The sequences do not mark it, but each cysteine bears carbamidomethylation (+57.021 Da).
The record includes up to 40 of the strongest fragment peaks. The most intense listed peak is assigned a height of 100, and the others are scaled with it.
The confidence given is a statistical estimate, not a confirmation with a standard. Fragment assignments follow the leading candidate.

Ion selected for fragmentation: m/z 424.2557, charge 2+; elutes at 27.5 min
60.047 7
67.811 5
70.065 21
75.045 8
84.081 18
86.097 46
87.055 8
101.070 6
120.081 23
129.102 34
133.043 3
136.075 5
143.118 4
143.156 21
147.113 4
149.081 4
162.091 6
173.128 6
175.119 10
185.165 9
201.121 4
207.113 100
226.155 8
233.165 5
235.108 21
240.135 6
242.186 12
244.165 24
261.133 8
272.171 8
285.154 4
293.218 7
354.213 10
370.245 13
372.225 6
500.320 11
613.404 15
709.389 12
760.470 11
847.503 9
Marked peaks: 147.11 = y1 +K, 244.17 = y2 +P, 372.23 = y3 +Q, 500.32 = y4 +K, 613.40 = y5 +L, 760.47 = y6 +F, 235.11 = b2 +SF, 129.10 = y1-H2O, 226.16 = y2-H2O, 354.21 = y3-H2O, 207.11 = a2, 847.50 = parent, 242.19 = internal LK, 370.25 = internal LKQ, 70.07 = immonium P, 84.08 = immonium K-NH3, 86.10 = immonium L/I, 101.07 = immonium Q, 120.08 = immonium F
Peptide: SFLKQPK [confident]
Modified residues: none
Mass error: +0.6 ppm
Matched intensity: 72%
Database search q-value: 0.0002

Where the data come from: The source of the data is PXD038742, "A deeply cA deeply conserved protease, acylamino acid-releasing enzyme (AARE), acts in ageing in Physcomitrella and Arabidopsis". Sample details: organism: Physcomitrella patens. Proteins were proteolysed with trypsin. MS/MS acquired on Q Exactive.